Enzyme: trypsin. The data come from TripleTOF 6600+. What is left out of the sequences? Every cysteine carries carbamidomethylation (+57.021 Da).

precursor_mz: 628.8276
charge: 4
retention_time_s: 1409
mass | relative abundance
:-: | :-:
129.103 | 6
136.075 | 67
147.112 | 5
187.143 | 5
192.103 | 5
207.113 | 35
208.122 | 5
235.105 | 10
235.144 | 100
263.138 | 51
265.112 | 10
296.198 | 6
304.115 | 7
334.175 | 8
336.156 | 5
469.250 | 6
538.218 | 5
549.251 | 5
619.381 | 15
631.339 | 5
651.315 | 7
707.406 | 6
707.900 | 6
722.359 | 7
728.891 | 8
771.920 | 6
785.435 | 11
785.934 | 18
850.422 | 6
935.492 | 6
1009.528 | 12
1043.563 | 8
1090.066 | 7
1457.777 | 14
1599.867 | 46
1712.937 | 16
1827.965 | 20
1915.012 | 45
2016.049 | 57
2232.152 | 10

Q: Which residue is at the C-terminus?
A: Lysine, i.e. K.

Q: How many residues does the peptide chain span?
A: 22 residues.

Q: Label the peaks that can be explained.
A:
y1-H2O	129.103
imm Y	136.075
y1	147.112
internal AY-CO	207.113
internal AY	235.105
a2	235.144
b2	263.138
internal TSD	304.115
b3	334.175
internal AYT	336.156
y5	619.381
y12^2	707.406
y13^2	771.920
y19^2	1090.066
y14	1599.867
y15	1712.937
y16	1827.965
y17	1915.012
y18	2016.049
y20-H2O	2232.152

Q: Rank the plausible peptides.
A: YVAYTSDIGESFRPVAHPYLVK, very strong

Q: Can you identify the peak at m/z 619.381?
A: Ion y5 is the peak at m/z 619.381: the last 5 residues (PYLVK), charge 1+.

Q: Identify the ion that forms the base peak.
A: m/z 235.144 represents a2, namely the first 2 residues (YV), charge 1+, minus CO.